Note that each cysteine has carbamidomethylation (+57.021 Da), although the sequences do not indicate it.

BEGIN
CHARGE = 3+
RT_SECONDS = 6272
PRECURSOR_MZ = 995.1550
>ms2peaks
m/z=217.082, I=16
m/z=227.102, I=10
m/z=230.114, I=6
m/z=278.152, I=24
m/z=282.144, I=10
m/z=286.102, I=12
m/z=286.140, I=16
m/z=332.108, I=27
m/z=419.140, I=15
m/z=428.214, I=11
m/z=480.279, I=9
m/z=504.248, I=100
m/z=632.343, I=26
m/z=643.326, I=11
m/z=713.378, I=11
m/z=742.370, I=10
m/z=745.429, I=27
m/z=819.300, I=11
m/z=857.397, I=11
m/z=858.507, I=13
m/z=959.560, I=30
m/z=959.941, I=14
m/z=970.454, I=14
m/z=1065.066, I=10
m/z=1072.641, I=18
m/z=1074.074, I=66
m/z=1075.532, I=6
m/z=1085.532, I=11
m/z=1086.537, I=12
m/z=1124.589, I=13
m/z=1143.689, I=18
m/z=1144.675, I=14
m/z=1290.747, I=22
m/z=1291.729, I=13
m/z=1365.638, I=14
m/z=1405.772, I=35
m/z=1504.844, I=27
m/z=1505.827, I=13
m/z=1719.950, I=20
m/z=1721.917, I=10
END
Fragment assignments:
217.08  internal-ES
227.10  internal-PE
230.11  internal-TQ
278.15  y2
332.11  b3
419.14  b4
428.21  internal-PTTQ
480.28  y8^2
504.25  y4
632.34  y5
745.43  y6
819.30  b8-H2O
858.51  y7
959.56  y8
1065.07  y19-H2O^2
1072.64  y9
1074.07  y19^2
1124.59  y20^2
1143.69  y10
1290.75  y11
1405.77  y12
1504.84  y13
1719.95  y15
Ranked matches:
1. SDESSETTPTTQSQVDFALTILKPEMK - 0.98
Calculated mass: 2982.4380 Da | Error: +1.7 ppm | Explained intensity: 73% | Backbone bonds with an ion: 16 of 26 | Species: Streptococcus mutans | Observed mass: 2982.443 Da

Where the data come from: Sample origin: Streptococcus mutans serotype C. Experimental condition: material: cytoplasmic membrane; medium: Terleckyj defined medium; genotype: srtA deletion. Proteolytic enzyme: trypsin. The peptides were measured on Q Exactive HF.